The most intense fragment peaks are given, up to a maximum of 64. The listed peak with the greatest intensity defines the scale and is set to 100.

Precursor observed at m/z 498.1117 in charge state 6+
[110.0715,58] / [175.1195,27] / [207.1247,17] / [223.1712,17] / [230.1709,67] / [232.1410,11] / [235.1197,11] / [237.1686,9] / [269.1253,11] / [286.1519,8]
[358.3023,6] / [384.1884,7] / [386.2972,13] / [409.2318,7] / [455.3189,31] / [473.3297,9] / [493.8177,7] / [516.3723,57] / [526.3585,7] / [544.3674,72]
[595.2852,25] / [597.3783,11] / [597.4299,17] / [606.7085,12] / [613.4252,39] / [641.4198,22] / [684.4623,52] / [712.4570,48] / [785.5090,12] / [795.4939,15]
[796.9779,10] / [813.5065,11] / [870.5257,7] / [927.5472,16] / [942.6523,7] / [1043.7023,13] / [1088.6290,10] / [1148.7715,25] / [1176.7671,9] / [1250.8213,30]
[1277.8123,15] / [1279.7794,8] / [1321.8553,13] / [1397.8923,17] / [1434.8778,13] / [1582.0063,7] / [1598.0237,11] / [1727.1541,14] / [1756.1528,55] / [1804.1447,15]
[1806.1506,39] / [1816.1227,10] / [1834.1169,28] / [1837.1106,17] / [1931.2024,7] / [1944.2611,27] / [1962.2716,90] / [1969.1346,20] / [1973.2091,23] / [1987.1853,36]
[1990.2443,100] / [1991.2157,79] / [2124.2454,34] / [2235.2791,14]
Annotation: 110.07 (immonium H) | 175.12 (y1) | 230.17 (cleaved tag) | 232.14 (y2) | 269.13 (b2-17) | 286.15 (b2) | 595.29 (b5) | 1088.63 (y8) | 1987.19 (y14) | 2124.25 (y15) | 2235.28 (y16-17)
Putative IDs: {"ERPPDHQHSAQVK[TMT6plex]RPSVSK[TMT6plex]EGR": "90%"}
Calculated mass: 2982.6266 Da
Protein match: Extended synaptotagmin-2 (ESYT2, A0FGR8)
Residues: 661-682
Residues the ladder does not order: E1-R2, P3-D5, H6-Q7, S9-R14, P15-E20

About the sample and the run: The sample material stems from Homo sapiens. Sample conditions: strain: iPSC line with NKX2-1 GFP and SFTPC tdTomato reporters; material: iPSC-derived alveolar epithelial type 2 cells; genotype: doxycycline-inducible KRAS G12D in AAVS1; extract: whole proteome; tmt mix: doxycycline vs vehicle. Enzyme used for proteolysis: trypsin. The experiment used Q Exactive HF-X as its mass spectrometer. These are deconvoluted peaks, so an ion of higher charge, the precursor included, can appear at its 1+ m/z.